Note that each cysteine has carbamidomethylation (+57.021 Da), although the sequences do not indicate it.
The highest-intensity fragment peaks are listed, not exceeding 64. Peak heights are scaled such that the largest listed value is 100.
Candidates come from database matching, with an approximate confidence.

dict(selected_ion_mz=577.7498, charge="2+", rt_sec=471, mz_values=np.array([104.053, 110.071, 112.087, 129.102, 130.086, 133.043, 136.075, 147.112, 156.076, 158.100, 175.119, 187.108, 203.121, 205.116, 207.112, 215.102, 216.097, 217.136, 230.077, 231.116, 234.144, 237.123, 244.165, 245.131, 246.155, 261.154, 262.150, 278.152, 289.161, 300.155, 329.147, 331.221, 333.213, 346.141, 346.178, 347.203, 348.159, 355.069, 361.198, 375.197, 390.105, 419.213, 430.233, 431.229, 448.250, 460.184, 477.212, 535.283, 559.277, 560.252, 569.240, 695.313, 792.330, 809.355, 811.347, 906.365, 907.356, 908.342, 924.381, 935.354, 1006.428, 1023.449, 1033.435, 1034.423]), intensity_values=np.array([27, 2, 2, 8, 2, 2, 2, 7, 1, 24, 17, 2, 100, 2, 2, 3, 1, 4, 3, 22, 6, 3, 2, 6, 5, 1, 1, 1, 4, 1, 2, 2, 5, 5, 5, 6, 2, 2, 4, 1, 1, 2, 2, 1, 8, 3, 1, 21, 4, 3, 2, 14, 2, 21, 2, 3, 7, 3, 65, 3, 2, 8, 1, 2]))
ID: MVDNCSTTAR (confident)
PTMs: only the fixed ones
Monoisotopic mass: 1153.4856 Da
Bond coverage: 9 of 9
From protein: Ketol-acid reductoisomerase, chloroplastic (At3g58610, Q05758)
Protein positions: 507-516
Organism: Arabidopsis thaliana
Cleavage: one end was not made by the enzyme
Residues whose order the peaks leave open: none
Fragment assignments: immonium M = 104.05, immonium R-17 = 112.09, immonium C(cam) = 133.04, y1 = 175.12, internal-VD-28 = 187.11, a2 = 203.12, internal-VD = 215.10, internal-DN = 230.08, b2 = 231.12, y2 = 246.16, internal-VDN = 329.15, b3 = 346.14, y3 = 347.20, y6(2+) = 348.16, internal-DNC = 390.11, y4 = 448.25, b4 = 460.18, y5 = 535.28, prec-17(2+) = 569.24, y6 = 695.31, y7-17 = 792.33, y7 = 809.36, y8-18 = 906.37, y8-17 = 907.36, y8 = 924.38, y9-17 = 1006.43, y9 = 1023.45

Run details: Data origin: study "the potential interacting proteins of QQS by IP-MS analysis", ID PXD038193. The material is from Arabidopsis thaliana. Recorded for this sample: material: anthers; time: flower stage 12-15; genotype: wild type; extract: anti-FLAG immunoprecipitation. The peptides come from proteins digested with trypsin. Fragmentation: HCD; instrument: LTQ.